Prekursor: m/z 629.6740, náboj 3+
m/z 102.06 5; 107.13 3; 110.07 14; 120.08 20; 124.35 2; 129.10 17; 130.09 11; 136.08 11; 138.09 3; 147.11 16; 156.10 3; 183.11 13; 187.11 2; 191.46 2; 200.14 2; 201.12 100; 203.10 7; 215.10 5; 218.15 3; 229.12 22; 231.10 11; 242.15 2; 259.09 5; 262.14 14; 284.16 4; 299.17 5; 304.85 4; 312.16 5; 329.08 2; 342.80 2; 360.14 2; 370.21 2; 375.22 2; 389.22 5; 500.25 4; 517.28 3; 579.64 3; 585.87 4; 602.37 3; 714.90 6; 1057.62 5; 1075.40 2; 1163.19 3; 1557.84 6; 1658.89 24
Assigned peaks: 147.11 y1+ +K | 262.14 y2+ +D | 375.22 y3+ +I | 1057.62 y9+ | 585.87 y10++ +L | 714.90 y12++ +EE | 1557.84 y13+ +E | 1658.89 y14+ +T | 229.12 b2+ +DL | 129.10 y1-H2O+ | 130.09 y1-NH3+ | 312.16 b3-H2O+ | 201.12 a2+ | 203.10 int. TE-CO | 231.10 int. TE | 259.09 int. EE | 102.06 Imm-E
Candidate: DLTEEELGKIRDIIDK, 0.99
Modifications: none | Precursor error: +0.3 ppm | Intensity explained: 67% | Backbone bonds with an ion: 8 of 15 | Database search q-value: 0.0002 | Protein's organism: Bacillus subtilis | Residues whose order the peaks leave open: D1-L2, G8-I13

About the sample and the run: Sampled organism(s): Bacillus subtilis subsp. subtilis str. 168. Experimental condition: strain: 168. Protease used: trypsin. Recorded on Q Exactive.